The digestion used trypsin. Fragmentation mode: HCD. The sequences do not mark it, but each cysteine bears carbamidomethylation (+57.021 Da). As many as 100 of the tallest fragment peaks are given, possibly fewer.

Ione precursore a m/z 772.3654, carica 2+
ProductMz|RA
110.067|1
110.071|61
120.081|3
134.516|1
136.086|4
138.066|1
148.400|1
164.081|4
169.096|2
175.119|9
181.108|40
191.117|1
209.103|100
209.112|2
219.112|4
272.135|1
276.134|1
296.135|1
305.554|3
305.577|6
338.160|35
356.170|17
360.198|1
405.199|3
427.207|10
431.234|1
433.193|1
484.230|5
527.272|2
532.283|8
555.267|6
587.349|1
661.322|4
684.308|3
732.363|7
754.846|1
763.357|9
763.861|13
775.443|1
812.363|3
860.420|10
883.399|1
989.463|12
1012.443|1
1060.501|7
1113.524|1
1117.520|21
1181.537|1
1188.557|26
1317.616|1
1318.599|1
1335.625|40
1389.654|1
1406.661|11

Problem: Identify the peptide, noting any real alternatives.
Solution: {"HAFAGAEQAETAANR": "confident, 99%"}

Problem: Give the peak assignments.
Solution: 175.12 y(1) +R, 360.20 y(3) +AN, 431.23 y(4) +A, 532.28 y(5) +T, 661.32 y(6) +E, 732.36 y(7) +A, 860.42 y(8) +Q, 989.46 y(9) +E, 1060.50 y(10) +A, 1117.52 y(11) +G, 1188.56 y(12) +A, 1335.63 y(13) +F, 1406.66 y(14) +A, 209.10 b(2) +HA, 356.17 b(3) +F, 427.21 b(4) +A, 484.23 b(5) +G, 555.27 b(6) +A, 684.31 b(7) +E, 812.36 b(8) +Q, 883.40 b(9) +A, 1012.44 b(10) +E, 272.14 y(2)-NH3, 1317.62 y(13)-H2O, 1318.60 y(13)-NH3, 338.16 b(3)-H2O, 181.11 a(2), 527.27 a(6), 763.36 parent-H2O 2+, 191.12 int. AF-CO, 219.11 int. AF, 276.13 int. FAG, 110.07 imm. H, 120.08 imm. F, 763.86 parent-H2O 2+ 13C

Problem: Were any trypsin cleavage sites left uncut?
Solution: No.

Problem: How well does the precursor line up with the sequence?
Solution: Since the calculated m/z is 772.3660, the error works out to -0.8 ppm.

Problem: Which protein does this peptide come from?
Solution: Alpha-actinin-2 (Actn2, Q9JI91), residues 254 to 268; the same sequence is also encoded elsewhere (other genes: 1).